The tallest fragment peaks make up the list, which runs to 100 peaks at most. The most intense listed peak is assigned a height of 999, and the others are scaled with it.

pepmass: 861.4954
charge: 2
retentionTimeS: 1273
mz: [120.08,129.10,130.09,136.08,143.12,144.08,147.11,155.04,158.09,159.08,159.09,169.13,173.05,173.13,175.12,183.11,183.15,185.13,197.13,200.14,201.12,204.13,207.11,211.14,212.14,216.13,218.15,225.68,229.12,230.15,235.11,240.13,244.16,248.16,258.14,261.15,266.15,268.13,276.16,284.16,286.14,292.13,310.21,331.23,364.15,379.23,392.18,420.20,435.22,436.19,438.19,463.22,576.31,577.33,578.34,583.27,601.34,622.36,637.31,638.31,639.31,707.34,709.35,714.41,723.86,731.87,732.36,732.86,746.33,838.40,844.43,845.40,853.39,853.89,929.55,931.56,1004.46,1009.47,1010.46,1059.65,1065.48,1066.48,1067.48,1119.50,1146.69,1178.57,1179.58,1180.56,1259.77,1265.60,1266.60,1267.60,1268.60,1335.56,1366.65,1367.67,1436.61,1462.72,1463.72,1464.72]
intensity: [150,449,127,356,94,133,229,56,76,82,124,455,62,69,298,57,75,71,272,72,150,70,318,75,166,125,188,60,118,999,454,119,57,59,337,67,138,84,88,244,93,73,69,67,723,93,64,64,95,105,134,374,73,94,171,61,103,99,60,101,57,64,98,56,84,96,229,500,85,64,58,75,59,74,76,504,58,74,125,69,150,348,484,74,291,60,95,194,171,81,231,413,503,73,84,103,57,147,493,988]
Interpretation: AYEVISKPIVYQIAK (very strong, 99%)
PTMs: none | Formula: C82H132N18O22 | Calculated monoisotopic mass: 1720.9764 Da | Matched intensity: 28% | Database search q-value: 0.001 | Neutral mass: 1720.976 Da | Residues whose order the peaks leave open: A1-Y2, P8-V10, Y11-Q12
Matched peaks: [(129.10, "y1-H2O"), (130.09, "y1-NH3"), (136.08, "imm(Y)"), (147.11, "y1"), (200.14, "y2-H2O"), (201.12, "y2-NH3"), (207.11, "a2"), (218.15, "y2"), (235.11, "b2"), (310.21, "int(PIV)"), (331.23, "y3"), (364.15, "b3"), (392.18, "int(YEV)"), (435.22, "a4"), (463.22, "b4"), (576.31, "b5"), (622.36, "y5"), (931.56, "y8"), (1059.65, "y9"), (1146.69, "y10"), (1259.77, "y11")]

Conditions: The sample was prepared from Arabidopsis thaliana. Peptides were produced with trypsin as the protease. Instrument used: LTQ. Fragmentation used: HCD.